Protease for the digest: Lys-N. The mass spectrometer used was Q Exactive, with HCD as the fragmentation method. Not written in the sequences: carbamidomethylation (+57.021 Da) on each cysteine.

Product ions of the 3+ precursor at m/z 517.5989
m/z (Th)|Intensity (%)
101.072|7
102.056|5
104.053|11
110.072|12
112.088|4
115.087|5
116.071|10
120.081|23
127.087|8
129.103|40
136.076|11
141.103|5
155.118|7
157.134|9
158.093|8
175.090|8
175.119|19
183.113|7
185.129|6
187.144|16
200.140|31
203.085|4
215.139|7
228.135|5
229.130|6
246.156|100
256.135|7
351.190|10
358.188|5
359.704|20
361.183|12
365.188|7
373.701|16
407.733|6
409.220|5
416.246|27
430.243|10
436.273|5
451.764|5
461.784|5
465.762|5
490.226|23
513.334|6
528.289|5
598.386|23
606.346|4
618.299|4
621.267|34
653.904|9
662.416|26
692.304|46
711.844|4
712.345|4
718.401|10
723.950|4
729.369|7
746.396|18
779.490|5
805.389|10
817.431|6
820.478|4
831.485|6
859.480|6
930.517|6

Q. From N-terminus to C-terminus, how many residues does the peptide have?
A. Its length is 13 residues.

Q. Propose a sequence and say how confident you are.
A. KQRDFALAMEDAR, 99%

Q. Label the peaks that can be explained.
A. 101.07: imm. Q, 102.06: imm. E, 104.05: imm. M, 112.09: imm. R-NH3, 120.08: imm. F, 157.13: internal-AL-CO, 158.09: y1-NH3, 175.09: internal-AM-CO, 175.12: y1, 185.13: internal-AL, 203.09: internal-AM, 229.13: y2-NH3, 246.16: y2, 256.14: b4-NH3^2, 361.18: y3, 365.19: b6-NH3^2, 373.70: b6^2, 430.24: b7^2, 465.76: b8^2, 490.23: y4, 528.29: b4, 621.27: y5, 692.30: y6, 711.84: y12^2, 712.35: y12^2 iso1, 718.40: a6, 729.37: b6-NH3, 746.40: b6, 805.39: y7, 831.49: a7, 859.48: b7, 930.52: b8

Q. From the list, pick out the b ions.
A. b4, b6, b7 and b8.

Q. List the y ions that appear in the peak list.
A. y1, y2, y3, y4, y5, y6, y7 and y12.

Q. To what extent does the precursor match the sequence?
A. Calculated m/z: 517.5963; error: +5.0 ppm.